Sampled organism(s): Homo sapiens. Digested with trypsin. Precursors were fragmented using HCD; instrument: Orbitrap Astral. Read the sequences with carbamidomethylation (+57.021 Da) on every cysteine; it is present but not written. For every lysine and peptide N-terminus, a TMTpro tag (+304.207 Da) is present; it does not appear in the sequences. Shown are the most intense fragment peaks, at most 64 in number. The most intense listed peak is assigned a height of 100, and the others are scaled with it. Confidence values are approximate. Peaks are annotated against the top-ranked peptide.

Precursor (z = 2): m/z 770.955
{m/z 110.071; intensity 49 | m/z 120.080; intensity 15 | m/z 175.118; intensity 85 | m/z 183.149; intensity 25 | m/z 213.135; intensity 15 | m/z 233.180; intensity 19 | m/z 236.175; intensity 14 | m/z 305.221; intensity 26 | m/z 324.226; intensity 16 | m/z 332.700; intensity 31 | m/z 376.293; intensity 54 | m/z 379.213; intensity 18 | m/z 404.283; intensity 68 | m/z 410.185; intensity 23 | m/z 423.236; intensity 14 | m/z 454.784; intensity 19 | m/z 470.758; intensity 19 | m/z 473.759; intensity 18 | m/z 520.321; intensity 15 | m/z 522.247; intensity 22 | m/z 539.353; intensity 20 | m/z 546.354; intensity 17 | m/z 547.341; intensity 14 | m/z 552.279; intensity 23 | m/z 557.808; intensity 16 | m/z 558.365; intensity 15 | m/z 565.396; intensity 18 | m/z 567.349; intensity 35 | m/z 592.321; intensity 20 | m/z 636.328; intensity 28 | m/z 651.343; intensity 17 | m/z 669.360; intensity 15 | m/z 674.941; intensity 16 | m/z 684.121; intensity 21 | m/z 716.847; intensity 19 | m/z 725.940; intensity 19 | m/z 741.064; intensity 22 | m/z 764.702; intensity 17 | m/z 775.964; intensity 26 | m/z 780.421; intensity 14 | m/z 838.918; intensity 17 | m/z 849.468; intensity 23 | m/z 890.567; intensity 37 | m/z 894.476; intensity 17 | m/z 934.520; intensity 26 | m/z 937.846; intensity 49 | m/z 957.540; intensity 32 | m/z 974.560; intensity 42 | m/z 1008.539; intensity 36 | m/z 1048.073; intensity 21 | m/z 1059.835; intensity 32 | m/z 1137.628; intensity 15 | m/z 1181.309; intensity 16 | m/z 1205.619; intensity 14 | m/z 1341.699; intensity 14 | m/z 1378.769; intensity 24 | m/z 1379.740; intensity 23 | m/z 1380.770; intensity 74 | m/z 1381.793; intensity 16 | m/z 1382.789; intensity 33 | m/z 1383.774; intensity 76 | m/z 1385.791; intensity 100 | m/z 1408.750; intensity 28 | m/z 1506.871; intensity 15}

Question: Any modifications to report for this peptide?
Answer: None.

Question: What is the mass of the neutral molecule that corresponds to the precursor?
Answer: In daltons, 1539.895, from (m/z − 1.00728) × 2.

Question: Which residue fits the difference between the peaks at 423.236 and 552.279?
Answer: Gap 129.043: glutamate (E), residue mass 129.043.

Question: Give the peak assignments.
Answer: 175.118: y(1)+, 423.236: y(3)+, 552.279: y(4)+, 651.343: y(5)+, 974.560: y(8)+, 1137.628: y(9)+, 404.283: b(1)+, 567.349: b(2)+, 890.567: b(5)+, 957.540: y(8)-NH3+, 376.293: a(1)+, 539.353: a(2)+, 324.226: internal PIL, 120.080: immonium F

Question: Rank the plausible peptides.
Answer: VYPILVEFTR, probability 99%

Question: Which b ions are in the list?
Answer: b1, b2 and b5.

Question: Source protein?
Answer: Hypoxia up-regulated protein 1 (HYOU1, Q9Y4L1), residues 442 to 451.